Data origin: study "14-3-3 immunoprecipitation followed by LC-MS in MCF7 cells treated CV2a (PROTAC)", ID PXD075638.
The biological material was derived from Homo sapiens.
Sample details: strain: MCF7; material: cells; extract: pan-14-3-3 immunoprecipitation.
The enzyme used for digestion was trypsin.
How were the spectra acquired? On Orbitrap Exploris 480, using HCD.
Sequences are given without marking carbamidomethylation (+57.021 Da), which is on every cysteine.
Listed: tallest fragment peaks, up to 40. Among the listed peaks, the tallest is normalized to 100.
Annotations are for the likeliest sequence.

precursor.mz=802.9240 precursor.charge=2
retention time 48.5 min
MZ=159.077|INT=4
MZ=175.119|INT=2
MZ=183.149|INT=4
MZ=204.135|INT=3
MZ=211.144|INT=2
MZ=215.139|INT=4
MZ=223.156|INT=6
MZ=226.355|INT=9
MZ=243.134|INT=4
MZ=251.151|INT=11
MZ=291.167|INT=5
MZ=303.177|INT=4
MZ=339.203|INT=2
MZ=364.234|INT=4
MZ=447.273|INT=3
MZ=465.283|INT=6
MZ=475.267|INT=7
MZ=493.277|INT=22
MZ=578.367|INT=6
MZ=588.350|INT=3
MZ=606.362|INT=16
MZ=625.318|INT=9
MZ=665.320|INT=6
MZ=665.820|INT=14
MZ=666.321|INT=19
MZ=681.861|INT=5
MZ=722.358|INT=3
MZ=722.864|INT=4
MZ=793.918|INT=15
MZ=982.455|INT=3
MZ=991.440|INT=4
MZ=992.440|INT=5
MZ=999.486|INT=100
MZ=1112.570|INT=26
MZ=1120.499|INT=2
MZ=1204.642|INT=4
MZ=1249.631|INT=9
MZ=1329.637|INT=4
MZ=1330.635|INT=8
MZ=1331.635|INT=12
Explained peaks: [(175.119, "y1"), (303.177, "y2"), (999.486, "y8"), (1112.570, "y9"), (1249.631, "y10"), (625.318, "y10^2"), (681.861, "y11^2"), (243.134, "b2"), (493.277, "b4"), (606.362, "b5"), (982.455, "y8-NH3"), (475.267, "b4-H2O"), (588.350, "b5-H2O"), (215.139, "a2"), (465.283, "a4"), (578.367, "a5"), (793.918, "parent-H2O^2"), (183.149, "internal-LP-CO"), (211.144, "internal-LP"), (223.156, "internal-LH-CO"), (251.151, "internal-LH"), (364.234, "internal-ILH")]
Best match: EILHLPNLNEEQR (prob. 0.99)
PTMs: none | Formula: C69H113N21O23 | Theoretical neutral mass: 1603.8318 Da | Precursor error: +1.0 ppm | Explained intensity: 71% | Bonds covered: 6 of 12 | Protein: Immunoglobulin G-binding protein A (spa, P38507) | Location: 226-238 | Measured neutral mass: 1603.833 Da | Termini: one end was not made by the enzyme | Residues the ladder does not order: E1-I2, P6-E11